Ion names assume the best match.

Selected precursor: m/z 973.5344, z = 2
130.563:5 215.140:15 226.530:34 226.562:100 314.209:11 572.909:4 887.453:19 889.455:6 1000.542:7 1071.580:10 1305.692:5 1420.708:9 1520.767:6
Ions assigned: 887.453 = y8, 1000.542 = y9, 1071.580 = y10, 1305.692 = y12, 1420.708 = y13, 215.140 = b2, 314.209 = b3
ID: TLVIVDSFALPVQGTETR
Reliability: 0.90
Elemental formula: C87H144N22O28
Calculated monoisotopic mass: 1945.0520 Da
Precursor error: +1.1 ppm
Share of listed intensity explained: 33%
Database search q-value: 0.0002
Measured neutral mass: 1945.054 Da
Residues whose order the peaks leave open: T1-L2, I4-V5, S7-F8, P11-R18

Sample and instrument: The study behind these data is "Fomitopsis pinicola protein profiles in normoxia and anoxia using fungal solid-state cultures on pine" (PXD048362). Species: Fomitopsis pinicola. Digestion of the proteins employed trypsin. The data come from Orbitrap Exploris 480.